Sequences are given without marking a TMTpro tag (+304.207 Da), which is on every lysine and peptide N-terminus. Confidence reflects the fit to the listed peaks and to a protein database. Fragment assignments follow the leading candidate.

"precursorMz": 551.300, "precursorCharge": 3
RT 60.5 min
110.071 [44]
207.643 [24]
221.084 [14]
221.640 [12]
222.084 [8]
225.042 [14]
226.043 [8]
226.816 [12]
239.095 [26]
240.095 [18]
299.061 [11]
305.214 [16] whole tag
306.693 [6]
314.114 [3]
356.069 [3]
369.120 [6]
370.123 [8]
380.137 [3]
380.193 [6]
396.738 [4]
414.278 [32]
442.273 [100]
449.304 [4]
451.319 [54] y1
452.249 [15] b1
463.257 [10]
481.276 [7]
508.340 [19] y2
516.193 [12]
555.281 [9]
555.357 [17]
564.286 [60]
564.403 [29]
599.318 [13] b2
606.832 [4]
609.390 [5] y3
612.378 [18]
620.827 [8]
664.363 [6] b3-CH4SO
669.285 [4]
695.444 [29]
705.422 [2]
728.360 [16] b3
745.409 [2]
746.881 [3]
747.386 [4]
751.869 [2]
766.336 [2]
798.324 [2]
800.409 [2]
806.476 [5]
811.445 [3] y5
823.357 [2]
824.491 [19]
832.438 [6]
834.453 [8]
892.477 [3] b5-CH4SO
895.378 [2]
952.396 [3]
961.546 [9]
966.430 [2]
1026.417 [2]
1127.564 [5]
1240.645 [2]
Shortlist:
1) M[+15.9949]FELDSTGK (likely)
2) M[+15.9949]FEIDSTGK (unlikely)
The sequence fits with Ile and with Leu.
Observed mass: 1650.878 Da
Another precursor seems to contribute: HIGPTDSDIHEMLK/4 at m/z 551.05, with 555.357 -> b2 | 564.403 -> y2 | 612.378 -> b3 | 695.444 -> y3 | 824.491 -> y4 | 961.546 -> y5 | 1127.564 -> b8 | 1240.645 -> b9

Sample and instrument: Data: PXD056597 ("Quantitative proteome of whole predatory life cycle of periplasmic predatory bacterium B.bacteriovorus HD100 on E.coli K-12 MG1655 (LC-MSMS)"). The sample is from Bdellovibrio bacteriovorus HD100. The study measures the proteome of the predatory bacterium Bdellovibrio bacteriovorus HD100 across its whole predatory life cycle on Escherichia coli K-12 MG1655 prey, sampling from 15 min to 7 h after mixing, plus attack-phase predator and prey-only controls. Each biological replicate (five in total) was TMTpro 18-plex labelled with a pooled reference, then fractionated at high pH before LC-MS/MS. Protease for the digest: trypsin. The data come from Orbitrap Fusion Lumos.